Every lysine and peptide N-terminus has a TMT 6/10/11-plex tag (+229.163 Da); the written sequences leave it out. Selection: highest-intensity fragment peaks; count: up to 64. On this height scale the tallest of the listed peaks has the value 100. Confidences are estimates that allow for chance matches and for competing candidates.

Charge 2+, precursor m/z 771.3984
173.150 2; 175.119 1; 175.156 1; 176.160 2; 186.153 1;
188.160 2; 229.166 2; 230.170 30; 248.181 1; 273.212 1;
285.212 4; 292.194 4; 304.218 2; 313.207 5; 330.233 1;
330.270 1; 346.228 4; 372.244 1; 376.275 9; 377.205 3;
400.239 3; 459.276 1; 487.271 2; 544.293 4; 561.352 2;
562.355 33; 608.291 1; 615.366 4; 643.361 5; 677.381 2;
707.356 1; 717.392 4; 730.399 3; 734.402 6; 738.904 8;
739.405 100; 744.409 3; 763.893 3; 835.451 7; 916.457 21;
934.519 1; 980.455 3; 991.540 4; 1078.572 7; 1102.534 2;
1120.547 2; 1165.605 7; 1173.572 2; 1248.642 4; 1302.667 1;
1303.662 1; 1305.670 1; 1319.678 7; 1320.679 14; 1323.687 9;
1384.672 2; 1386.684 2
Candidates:
#1 M(ox)SSGVTGDWK	0.99
Mods: oxidation on M1
Elemental formula: C61[13C]8H110N14[15N]2O21S
Theoretical neutral mass: 1540.7961 Da
Precursor error: -9.0 ppm
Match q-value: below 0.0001
Measured neutral mass: 1540.782 Da
Order not fixed by the main ion series: none
What each peak is:
173.150 2 = unassigned; 175.119 1 = unassigned; 175.156 1 = unassigned; 176.160 2 = unassigned; 186.153 1 = unassigned;
188.160 2 = unassigned; 229.166 2 = unassigned; 230.170 30 = tag ion; 248.181 1 = unassigned; 273.212 1 = unassigned;
285.212 4 = unassigned; 292.194 4 = unassigned; 304.218 2 = unassigned; 313.207 5 = unassigned; 330.233 1 = unassigned;
330.270 1 = unassigned; 346.228 4 = unassigned; 372.244 1 = unassigned; 376.275 9 = y1; 377.205 3 = b1;
400.239 3 = b2-CH4SO; 459.276 1 = unassigned; 487.271 2 = y7-H2O++; 544.293 4 = b4-CH4SO; 561.352 2 = unassigned;
562.355 33 = y2; 608.291 1 = b4; 615.366 4 = unassigned; 643.361 5 = b5-CH4SO; 677.381 2 = y3;
707.356 1 = b5; 717.392 4 = unassigned; 730.399 3 = unassigned; 734.402 6 = y4; 738.904 8 = unassigned;
739.405 100 = parent-CH4SO++; 744.409 3 = b6-CH4SO; 763.893 3 = unassigned; 835.451 7 = y5; 916.457 21 = b8-CH4SO;
934.519 1 = y6; 980.455 3 = b8; 991.540 4 = y7; 1078.572 7 = y8; 1102.534 2 = b9-CH4SO;
1120.547 2 = unassigned; 1165.605 7 = y9; 1173.572 2 = unassigned; 1248.642 4 = unassigned; 1302.667 1 = unassigned;
1303.662 1 = unassigned; 1305.670 1 = unassigned; 1319.678 7 = unassigned; 1320.679 14 = unassigned; 1323.687 9 = unassigned;
1384.672 2 = unassigned; 1386.684 2 = unassigned

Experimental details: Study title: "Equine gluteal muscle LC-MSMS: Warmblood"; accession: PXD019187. Material from Equus caballus was analysed. Sample conditions: strain: Warmblood; material: gluteus medius muscle; mixed groups: myofibrillar myopathy and control horses in one TMT10 set; extract: RIPA buffer protein extract, tryptic peptides. Digestion was done with trypsin. Mass spectrometer: Q Exactive HF.